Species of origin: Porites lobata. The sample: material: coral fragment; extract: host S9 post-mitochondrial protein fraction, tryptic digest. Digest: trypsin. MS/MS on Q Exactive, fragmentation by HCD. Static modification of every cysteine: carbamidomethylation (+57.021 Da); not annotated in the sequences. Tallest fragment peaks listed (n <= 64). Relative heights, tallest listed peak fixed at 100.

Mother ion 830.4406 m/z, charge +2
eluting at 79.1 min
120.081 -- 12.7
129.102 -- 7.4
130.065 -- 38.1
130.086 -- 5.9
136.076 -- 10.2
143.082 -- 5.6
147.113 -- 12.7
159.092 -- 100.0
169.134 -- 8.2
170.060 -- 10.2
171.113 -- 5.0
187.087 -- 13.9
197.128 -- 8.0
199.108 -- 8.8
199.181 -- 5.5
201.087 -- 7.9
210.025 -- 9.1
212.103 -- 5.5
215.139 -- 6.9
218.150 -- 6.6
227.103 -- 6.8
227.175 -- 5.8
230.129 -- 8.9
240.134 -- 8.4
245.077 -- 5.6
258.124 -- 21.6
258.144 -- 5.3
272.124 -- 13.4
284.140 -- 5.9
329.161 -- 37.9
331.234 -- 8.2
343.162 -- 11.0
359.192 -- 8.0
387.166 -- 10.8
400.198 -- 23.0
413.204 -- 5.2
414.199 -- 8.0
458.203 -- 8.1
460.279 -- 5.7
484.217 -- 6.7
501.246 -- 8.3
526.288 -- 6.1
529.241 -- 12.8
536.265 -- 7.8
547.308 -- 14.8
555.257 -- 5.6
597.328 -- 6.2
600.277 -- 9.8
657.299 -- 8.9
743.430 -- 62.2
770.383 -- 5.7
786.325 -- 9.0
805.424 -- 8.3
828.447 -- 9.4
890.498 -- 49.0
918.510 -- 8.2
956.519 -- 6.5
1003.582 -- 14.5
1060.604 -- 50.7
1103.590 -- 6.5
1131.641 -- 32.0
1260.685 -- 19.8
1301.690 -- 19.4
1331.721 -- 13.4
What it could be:
#1 AAWAEAGLFPVSELAK | near certain
Mass error: -0.1 ppm
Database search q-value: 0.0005
Residues the ladder does not order: P10-V11
Annotation: y1 at 147.113, y2 at 218.150, y3 at 331.234, y4 at 460.279, y5 at 547.308, y7 at 743.430, y8 at 890.498, y9 at 1003.582, y10 at 1060.604, y11 at 1131.641, y12 at 1260.685, y13 at 1331.721, b2 at 143.082, b3 at 329.161, b4 at 400.198, b5 at 529.241, b6 at 600.277, b7 at 657.299, b8 at 770.383, y1-H2O at 129.102, y1-NH3 at 130.086, a5 at 501.246, internal PV-CO at 169.134, internal GL at 171.113, internal PV at 197.128, internal AE at 201.087, internal AW-CO at 230.129, internal AW at 258.124, internal AEA at 272.124, internal WAE at 387.166, internal PVSE at 413.204, internal AWAE at 458.203, internal PVSEL at 526.288, internal PVSELA at 597.328, imm(F) at 120.081, imm(W) at 159.092